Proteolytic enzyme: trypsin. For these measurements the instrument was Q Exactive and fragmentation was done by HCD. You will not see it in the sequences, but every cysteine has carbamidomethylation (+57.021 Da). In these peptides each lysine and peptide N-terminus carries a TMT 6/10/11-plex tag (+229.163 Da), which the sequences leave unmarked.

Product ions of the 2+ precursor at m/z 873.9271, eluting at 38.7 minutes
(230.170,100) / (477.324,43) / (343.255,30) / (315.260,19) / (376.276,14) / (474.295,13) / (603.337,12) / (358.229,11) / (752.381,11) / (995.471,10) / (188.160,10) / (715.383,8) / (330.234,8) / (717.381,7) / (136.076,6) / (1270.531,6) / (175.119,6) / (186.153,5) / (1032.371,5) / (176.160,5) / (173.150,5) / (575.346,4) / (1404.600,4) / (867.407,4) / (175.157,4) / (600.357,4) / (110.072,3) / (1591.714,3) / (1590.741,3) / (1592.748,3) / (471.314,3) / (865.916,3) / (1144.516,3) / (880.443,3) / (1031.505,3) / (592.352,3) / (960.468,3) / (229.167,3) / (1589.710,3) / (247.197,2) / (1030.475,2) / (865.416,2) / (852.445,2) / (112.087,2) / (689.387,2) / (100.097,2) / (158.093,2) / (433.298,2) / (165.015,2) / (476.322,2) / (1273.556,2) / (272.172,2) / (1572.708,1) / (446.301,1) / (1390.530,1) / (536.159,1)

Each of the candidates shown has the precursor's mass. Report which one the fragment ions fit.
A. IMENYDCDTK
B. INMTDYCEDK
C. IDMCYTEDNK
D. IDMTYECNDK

The answer is A, IMENYDCDTK.

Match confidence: 0.99
Ions assigned: [(136.076, "Imm-Y"), (230.170, "intact tag"), (315.260, "a1"), (343.255, "b1"), (376.276, "y1"), (446.301, "a2"), (474.295, "b2"), (477.324, "y2"), (575.346, "a3"), (592.352, "y3"), (603.337, "b3"), (689.387, "a4"), (717.381, "b4"), (752.381, "y4"), (852.445, "a5"), (865.416, "precursor-NH3^2+"), (865.916, "precursor-NH3^2+ M+1"), (867.407, "y5"), (880.443, "b5"), (995.471, "b6"), (1030.475, "y6"), (1144.516, "y7"), (1270.531, "b8"), (1273.556, "y8"), (1404.600, "y9")]